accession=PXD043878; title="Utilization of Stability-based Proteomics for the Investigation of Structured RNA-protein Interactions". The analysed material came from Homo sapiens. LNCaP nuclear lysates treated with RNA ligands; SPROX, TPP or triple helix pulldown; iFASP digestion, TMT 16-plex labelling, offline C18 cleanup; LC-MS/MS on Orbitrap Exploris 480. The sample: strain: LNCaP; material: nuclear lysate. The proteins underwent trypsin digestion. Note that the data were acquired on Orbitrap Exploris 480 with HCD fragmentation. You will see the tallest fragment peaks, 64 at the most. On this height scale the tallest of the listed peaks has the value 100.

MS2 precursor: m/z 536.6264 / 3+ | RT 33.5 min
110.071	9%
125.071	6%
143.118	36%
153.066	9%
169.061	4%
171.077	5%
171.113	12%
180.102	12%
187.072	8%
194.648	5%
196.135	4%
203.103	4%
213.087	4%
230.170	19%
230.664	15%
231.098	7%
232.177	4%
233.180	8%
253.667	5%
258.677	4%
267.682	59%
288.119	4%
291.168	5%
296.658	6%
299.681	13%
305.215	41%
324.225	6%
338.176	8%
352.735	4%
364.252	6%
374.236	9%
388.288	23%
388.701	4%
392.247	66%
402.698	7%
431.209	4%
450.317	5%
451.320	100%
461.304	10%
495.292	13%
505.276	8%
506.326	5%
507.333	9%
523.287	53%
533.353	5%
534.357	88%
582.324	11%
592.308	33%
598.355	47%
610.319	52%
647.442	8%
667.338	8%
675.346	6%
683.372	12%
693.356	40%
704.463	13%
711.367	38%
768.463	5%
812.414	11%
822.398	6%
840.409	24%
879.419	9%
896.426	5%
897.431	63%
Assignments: 143.118 [int(GL-CO)]; 169.061 [int(EG-H2O)]; 171.113 [int(GL)]; 187.072 [int(EG)]; 203.103 [int(TE-CO)]; 213.087 [int(TE-H2O)]; 231.098 [int(TE)]; 267.682 [y2-CH4SO^2]; 288.119 [int(TEG)]; 291.168 [y2-NH3^2]; 299.681 [y2^2]; 305.215 [whole tag]; 364.252 [a1]; 392.247 [b1]; 451.320 [y1]; 495.292 [a2]; 505.276 [b2-H2O]; 523.287 [b2]; 534.357 [y2-CH4SO]; 582.324 [a3]; 592.308 [b3-H2O]; 598.355 [y2]; 610.319 [b3]; 647.442 [y3-CH4SO]; 683.372 [a4]; 693.356 [b4-H2O]; 704.463 [y4-CH4SO]; 711.367 [b4]; 768.463 [y4]; 812.414 [a5]; 822.398 [b5-H2O]; 840.409 [b5]; 879.419 [b6-H2O]; 897.431 [b6]
Assignment: [TMTpro]-SMSTEGLM[Oxidation]K[TMTpro] [99%]
Modifications: a TMTpro tag on the N-terminus, oxidation on M8 and a TMTpro tag on K9
Formula: C55[13C]14H120N12[15N]4O22S2
Calculated mass: 1606.8556 Da
Error: +1.1 ppm
Share of listed intensity explained: 80%
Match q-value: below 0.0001
Residues whose order the peaks leave open: none